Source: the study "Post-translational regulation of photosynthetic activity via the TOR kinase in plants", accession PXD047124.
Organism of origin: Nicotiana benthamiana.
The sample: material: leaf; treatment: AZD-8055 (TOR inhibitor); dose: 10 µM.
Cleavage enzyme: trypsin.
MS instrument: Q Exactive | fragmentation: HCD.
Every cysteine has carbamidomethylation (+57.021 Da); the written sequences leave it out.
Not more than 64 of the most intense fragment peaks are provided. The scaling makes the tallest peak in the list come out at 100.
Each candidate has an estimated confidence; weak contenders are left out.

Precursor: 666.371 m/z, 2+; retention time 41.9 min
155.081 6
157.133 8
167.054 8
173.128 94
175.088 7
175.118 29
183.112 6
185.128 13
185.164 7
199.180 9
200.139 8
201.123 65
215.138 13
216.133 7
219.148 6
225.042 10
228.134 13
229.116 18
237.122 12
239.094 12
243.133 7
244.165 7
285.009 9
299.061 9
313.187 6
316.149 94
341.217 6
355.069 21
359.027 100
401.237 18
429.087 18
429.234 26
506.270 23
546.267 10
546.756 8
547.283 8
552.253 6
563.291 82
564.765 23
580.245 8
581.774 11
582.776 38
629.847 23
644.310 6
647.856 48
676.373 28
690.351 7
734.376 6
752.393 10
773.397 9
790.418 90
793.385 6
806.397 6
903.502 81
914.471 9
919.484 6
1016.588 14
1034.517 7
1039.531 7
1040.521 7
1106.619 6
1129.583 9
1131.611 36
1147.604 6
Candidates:
* SLDIINIGPSFR [0.99]
PTMs: none | Chemical formula: C60H98N16O18 | Bonds covered: 8 of 11 | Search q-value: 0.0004
Fragment ions: y1 (175.12), y4 (506.27), y5 (563.29), y6 (676.37), y7 (790.42), y8 (903.50), y9 (1016.59), y10 (1131.61), b2 (201.12), b3 (316.15), b4 (429.23), y5-17 (546.27), y7-17 (773.40), b2-18 (183.11), a2 (173.13), a4 (401.24), internal GP (155.08), internal IN-28 (200.14), internal IN (228.13), internal LD (229.12), internal IIN (341.22)